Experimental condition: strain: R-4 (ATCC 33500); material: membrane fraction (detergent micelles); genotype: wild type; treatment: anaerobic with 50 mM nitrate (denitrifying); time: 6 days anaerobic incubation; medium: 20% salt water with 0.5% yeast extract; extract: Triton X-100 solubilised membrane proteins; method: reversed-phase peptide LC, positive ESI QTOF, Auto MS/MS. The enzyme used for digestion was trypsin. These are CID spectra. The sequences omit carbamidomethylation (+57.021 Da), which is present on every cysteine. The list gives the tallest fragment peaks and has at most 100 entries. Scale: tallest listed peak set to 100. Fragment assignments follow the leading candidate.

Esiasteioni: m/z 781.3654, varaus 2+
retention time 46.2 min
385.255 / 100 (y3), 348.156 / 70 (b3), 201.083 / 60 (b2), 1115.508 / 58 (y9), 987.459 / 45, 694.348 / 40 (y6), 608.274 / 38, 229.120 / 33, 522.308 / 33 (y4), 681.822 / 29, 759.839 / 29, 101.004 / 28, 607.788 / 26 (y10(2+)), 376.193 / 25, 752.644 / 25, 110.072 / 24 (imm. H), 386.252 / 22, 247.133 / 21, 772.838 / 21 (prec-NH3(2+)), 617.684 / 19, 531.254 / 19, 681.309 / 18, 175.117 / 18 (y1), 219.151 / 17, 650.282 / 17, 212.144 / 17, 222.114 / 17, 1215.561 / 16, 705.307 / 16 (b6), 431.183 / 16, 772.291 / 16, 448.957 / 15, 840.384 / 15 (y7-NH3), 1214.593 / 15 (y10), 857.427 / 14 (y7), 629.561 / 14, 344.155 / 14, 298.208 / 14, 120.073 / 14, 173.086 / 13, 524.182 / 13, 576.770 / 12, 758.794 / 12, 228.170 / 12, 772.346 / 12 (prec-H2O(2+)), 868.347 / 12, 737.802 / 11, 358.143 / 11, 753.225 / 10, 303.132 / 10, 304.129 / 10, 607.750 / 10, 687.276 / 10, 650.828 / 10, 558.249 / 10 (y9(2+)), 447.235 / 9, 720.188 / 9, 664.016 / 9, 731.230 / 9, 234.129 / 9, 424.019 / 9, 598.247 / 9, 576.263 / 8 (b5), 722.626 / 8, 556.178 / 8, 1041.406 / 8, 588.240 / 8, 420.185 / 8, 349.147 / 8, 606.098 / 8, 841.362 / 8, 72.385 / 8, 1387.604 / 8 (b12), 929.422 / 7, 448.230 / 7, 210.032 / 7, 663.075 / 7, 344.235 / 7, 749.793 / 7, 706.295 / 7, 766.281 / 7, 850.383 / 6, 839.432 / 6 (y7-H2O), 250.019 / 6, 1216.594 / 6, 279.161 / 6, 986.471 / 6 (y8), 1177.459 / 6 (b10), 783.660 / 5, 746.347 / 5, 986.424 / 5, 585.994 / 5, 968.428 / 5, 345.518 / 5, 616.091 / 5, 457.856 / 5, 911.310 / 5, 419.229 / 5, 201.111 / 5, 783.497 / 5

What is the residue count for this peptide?
13 residues.

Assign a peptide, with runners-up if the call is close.
AEFVEEYGDHPIR 99%

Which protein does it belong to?
Uncharacterized protein (HFX_2807, I3R8C0), residues 39 to 51.

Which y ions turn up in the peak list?
y1, y3, y4, y6, y7, y8, y9 and y10.